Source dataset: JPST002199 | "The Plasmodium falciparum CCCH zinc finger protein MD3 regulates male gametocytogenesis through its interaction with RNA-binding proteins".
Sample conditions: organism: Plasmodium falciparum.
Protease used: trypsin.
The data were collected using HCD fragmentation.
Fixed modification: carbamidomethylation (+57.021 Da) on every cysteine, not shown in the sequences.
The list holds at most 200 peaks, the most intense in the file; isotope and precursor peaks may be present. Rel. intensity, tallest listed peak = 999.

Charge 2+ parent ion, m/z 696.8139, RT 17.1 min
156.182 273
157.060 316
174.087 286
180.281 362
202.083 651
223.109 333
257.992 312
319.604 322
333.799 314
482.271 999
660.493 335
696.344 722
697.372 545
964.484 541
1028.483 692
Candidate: NSYGDLM[Oxidation]NPHTK
Probability correct: 0.90
Close rivals: nothing close
PTMs: oxidation on M7
Molecular formula: C58H89N17O21S
Monoisotopic mass: 1391.6140 Da
Observed mass: 1391.613 Da
Residues the ladder does not order: N1-S2, G4-N8, P9-K12
Fragment matches:
- 482.27: y_4
- 1028.48: y_9
- 202.08: b_2
- 964.48: y_9-CH4SO
- 174.09: a_2